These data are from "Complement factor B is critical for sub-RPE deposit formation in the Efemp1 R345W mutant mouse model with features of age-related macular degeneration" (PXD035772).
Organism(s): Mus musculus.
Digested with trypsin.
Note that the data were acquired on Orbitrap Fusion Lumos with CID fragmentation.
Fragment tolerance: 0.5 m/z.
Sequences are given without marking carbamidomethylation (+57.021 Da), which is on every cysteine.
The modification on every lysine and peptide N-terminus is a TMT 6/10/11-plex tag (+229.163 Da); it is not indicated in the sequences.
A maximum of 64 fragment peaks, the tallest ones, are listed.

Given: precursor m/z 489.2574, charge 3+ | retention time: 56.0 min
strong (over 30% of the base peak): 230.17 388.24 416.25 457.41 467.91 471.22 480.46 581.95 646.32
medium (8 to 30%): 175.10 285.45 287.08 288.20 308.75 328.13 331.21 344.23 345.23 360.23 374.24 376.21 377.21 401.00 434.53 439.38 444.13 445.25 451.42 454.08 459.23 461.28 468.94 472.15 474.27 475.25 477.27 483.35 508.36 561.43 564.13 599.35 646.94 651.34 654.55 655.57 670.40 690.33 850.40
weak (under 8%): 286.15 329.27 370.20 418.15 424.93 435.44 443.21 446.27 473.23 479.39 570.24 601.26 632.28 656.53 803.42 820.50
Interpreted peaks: 175.10 -> y1, 286.15 -> y2-H2O, 308.75 -> b3++, 344.23 -> b4++, 451.42 -> y3, 508.36 -> b7++, 561.43 -> y9++, 564.13 -> y4, 581.95 -> b8++, 599.35 -> b3-NH3, 646.32 -> b9++, 651.34 -> y5, 670.40 -> b4-NH3, 850.40 -> y7
Ranking:
- DRDAQSIFER, 0.99
Modified residues: only the fixed ones
Formula: C59[13C]4H101N18[15N]O21
Monoisotopic mass: 1464.7524 Da
Precursor error: -1.4 ppm
Explained intensity: 21%
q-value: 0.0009
Species: Mus musculus
Precursor neutral mass: 1464.750 Da